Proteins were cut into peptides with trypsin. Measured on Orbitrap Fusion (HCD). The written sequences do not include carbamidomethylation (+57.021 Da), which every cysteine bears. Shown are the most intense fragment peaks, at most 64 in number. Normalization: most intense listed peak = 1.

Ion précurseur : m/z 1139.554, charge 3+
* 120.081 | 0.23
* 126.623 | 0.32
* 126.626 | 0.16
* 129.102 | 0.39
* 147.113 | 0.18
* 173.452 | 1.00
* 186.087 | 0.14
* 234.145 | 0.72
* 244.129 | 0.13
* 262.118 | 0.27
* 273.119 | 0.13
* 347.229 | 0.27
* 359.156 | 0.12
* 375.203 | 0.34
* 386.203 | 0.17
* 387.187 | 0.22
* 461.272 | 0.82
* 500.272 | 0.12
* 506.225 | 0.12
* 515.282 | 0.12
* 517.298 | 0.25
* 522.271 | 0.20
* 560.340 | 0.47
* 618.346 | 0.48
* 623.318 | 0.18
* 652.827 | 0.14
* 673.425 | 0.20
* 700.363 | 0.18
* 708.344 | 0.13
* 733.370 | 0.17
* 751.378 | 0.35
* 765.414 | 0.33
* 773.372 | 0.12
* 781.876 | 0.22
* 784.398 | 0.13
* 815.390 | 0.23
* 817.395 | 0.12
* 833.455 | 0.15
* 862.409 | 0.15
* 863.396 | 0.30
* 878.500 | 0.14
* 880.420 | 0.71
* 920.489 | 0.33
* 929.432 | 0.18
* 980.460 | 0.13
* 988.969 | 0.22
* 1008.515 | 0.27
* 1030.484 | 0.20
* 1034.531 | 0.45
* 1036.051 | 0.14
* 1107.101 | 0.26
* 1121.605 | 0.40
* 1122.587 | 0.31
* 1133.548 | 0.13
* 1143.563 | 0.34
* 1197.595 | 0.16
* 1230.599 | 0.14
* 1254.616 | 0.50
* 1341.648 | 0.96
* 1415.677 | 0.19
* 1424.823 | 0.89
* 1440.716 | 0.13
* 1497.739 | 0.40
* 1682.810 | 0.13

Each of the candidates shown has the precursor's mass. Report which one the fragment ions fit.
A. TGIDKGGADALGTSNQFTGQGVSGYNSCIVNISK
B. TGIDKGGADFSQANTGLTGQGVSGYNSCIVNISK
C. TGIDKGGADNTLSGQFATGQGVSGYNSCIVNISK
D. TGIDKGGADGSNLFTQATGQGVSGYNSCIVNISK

Answer: C

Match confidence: 99%
Peak labels:
  1341.648 y12
  461.272 y4
  234.145 y2
  1254.616 y11
  560.340 y5
  1034.531 y9
  1497.739 y14
  129.102 y1-18
  1143.563 b12
  920.489 y8
  347.229 y3
  815.390 b9
  120.081 imm F
  781.876 b16^2+
  387.187 b4
  988.969 b21^2+
  1030.484 b11
  673.425 y6
  1415.677 b15
  700.363 b8
  147.113 y1
  929.432 b10
  386.203 internal LSGQ
  1197.595 y10
  833.455 y7
  186.087 internal GQ
  1230.599 b13
  1440.716 y13
  1682.810 y16
  244.129 internal DK
  273.119 internal SGQ
  1133.548 prec-18^3+
  708.344 b15^2+
  980.460 b21-17^2+
  515.282 b5
  817.395 b17^2+